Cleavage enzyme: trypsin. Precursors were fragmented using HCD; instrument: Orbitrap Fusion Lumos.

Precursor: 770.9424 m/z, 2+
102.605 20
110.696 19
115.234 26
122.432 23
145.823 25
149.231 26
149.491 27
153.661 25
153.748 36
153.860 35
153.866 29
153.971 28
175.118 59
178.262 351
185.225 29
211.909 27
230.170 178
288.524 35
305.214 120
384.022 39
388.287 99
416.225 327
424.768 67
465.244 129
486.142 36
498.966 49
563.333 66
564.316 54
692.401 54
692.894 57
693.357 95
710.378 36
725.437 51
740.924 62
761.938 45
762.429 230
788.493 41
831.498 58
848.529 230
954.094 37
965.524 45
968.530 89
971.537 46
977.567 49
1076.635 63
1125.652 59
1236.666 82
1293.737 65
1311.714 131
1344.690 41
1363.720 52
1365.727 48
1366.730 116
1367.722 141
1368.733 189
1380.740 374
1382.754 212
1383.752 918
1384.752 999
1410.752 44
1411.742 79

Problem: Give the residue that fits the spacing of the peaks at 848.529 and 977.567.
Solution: The observed gap, 129.038, agrees with the residue mass of glutamate (E), 129.043.

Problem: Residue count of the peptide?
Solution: Number of residues: 8.

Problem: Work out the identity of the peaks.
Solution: 175.118: y1, 305.214: intact tag, 416.225: y4, 424.768: y5++, 465.244: b1, 563.333: b4++, 564.316: b2, 693.357: b3, 761.938: p-H2O++, 762.429: p-NH3++, 831.498: y5-NH3, 848.529: y5, 977.567: y6, 1076.635: y7, 1125.652: b4

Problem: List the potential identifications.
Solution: [+304.2071]-C[+57.0215]VEK[+304.2071]PGSR [almost certain]

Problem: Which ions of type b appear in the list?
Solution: b1, b2, b3 and b4.

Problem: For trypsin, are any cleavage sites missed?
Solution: No.

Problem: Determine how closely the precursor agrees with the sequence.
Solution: The expected m/z is 770.9417, making the error +0.9 ppm.